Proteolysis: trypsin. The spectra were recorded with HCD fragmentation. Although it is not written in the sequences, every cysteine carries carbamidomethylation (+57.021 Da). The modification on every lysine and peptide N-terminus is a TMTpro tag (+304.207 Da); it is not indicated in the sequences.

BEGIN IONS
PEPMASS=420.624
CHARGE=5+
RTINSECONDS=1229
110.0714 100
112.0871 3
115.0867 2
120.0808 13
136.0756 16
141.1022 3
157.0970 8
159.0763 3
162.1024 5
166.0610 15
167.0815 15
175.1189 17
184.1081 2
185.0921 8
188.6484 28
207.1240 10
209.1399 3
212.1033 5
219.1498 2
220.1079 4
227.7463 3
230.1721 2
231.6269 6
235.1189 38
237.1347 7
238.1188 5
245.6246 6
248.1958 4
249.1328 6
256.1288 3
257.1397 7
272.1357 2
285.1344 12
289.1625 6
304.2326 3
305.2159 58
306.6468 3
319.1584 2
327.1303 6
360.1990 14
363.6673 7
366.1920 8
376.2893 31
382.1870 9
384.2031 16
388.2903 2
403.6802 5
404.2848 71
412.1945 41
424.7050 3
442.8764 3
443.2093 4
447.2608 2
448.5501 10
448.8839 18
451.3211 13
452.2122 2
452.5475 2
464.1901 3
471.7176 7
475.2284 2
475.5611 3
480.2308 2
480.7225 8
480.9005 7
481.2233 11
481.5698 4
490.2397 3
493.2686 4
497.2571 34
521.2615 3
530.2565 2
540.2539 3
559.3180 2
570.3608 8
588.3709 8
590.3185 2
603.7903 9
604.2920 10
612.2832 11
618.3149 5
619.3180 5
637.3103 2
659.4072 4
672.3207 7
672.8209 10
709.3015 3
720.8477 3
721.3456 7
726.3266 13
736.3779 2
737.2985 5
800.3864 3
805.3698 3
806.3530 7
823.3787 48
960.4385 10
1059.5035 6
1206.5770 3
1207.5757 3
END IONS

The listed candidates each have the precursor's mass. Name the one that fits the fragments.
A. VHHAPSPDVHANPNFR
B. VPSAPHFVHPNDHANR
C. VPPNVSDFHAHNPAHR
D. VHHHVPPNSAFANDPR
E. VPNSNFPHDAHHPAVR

The answer is B. Series b and y, matched ions: 2 for A, 25 for B, 3 for C, 2 for D and 2 for E.

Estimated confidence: firm
Peaks accounted for:
ion	m/z
y1	175.1189
y2	289.1625
y3	360.1990
y4	497.2571
y4^2+	249.1328
y5	612.2832
y5^2+	306.6468
y6	726.3266
y6^2+	363.6673
y7	823.3787
y7^2+	412.1945
y8	960.4385
y8^2+	480.7225
y9	1059.5035
y9^2+	530.2565
y10	1206.5770
y10^2+	603.7903
y11^2+	672.3207
y11^3+	448.5501
y12^2+	720.8477
y12^3+	480.9005
b1	404.2848
b3	588.3709
b4	659.4072
b6^2+	447.2608
y2-NH3	272.1357
y4-NH3	480.2308
y6-NH3	709.3015
y7-H2O	805.3698
y7-NH3	806.3530
y7-NH3^2+	403.6802
y8-H2O^2+	471.7176
b3-H2O	570.3608
a1	376.2893
int. PS-CO	157.0970
int. SA	159.0763
int. PS-H2O	167.0815
int. PN-CO	184.1081
int. PS	185.0921
int. PH-CO	207.1240
int. VH-CO	209.1399
int. PN	212.1033
int. PH	235.1189
int. VH	237.1347
int. PSA-H2O	238.1188
int. PSA	256.1288
int. HF-CO	257.1397
int. HF	285.1344
int. PND	327.1303
int. PHF	382.1870
int. HFV	384.2031
int. HPND	464.1901
int. PSAPH	490.2397
int. HFVH	521.2615
int. PHFVH	618.3149
int. PSAPHF	637.3103
imm(H)	110.0714
imm(R-NH3)	112.0871
imm(F)	120.0808
cleaved tag	305.2159
y10^2+ M+1	604.2920
y11^2+ M+1	672.8209
y10 M+1	1207.5757